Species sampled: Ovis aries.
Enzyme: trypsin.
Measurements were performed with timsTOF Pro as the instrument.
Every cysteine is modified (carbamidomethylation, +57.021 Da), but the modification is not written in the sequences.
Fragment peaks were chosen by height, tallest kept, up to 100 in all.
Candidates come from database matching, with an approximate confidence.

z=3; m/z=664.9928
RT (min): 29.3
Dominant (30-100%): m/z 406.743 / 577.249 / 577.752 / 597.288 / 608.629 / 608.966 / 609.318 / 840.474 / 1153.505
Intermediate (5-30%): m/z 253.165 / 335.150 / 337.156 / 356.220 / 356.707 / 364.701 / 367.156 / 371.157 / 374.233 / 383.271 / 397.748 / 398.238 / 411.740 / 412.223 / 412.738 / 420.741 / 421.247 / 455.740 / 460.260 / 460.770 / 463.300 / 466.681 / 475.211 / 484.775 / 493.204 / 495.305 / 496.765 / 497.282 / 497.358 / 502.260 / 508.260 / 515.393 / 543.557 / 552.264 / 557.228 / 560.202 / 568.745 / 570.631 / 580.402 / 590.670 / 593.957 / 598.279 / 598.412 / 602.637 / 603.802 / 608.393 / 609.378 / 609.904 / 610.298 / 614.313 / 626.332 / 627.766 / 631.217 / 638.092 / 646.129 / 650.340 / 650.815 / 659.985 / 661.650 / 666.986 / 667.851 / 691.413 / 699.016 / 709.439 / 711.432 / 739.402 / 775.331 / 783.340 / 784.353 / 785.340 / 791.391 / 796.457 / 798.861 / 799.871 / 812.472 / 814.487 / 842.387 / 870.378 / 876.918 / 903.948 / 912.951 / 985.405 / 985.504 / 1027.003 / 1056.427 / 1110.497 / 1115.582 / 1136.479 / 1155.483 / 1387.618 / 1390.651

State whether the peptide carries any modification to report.
No.

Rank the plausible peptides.
LRLPQMTPADSGEYVCR (prob. 0.99)

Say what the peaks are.
335.150: y2 +CR, 597.288: y4 +YV, 783.340: y6 +GE, 870.378: y7 +S, 985.405: y8 +D, 493.204: y8(2+), 1056.427: y9 +A, 1153.505: y10 +P, 577.249: y10(2+), 627.766: y11(2+) +T, 383.271: b3 +LRL, 608.393: b5 +PQ, 840.474: b7 +MT, 420.741: b7(2+), 1136.479: y10-NH3, 568.745: y10-NH3(2+), 253.165: b2-NH3, 463.300: b4-NH3, 411.740: b7-H2O(2+), 412.223: b7-NH3(2+), 460.260: b8-H2O(2+), 371.157: internal-PADS, 495.305: internal-RLPQ

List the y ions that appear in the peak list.
y2, y4, y6, y7, y8, y9, y10 and y11.